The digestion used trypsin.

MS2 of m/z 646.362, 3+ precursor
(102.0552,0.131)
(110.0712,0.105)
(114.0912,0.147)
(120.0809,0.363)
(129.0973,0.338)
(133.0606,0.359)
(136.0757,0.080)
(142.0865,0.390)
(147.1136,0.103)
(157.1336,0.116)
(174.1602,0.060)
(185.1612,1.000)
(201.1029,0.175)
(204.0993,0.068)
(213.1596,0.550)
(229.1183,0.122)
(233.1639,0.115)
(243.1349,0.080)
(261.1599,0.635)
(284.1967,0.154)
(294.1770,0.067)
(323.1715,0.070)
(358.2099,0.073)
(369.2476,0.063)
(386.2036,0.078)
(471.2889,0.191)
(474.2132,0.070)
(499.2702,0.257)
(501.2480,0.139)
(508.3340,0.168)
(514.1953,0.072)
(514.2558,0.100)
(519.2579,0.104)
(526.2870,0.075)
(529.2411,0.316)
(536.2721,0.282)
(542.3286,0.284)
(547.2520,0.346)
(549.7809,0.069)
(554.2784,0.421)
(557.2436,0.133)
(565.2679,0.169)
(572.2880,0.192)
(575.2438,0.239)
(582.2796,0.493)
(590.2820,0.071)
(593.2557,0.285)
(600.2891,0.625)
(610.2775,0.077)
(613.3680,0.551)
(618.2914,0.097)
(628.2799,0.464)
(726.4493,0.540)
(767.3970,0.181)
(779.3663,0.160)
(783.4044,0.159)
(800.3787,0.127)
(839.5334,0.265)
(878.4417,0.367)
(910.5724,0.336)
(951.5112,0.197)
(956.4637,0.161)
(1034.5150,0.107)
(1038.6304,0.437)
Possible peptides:
  LVAAEDGSGVGAAIIAALT(-h2o)QK	0.85
Modifications: dehydration on T19 | Elemental formula: C85H145N23O28 | Share of listed intensity explained: 28% | Measured neutral mass: 1936.064 Da | Stretches of unproven order: L1-V2, A4-G9, T19-Q20
Fragment annotation:
- 613.3680: y6+
- 213.1596: b2+
- 726.4493: y7+
- 1038.6304: y11+
- 910.5724: y9+
- 542.3286: y5+
- 839.5334: y8+
- 471.2889: y4+
- 956.4637: b11+
- 783.4044: y17-NH3++
- 284.1967: b3+
- 102.0552: immonium E
- 800.3787: b9+
- 147.1136: y1+
- 358.2099: y3+
- 369.2476: int. AAII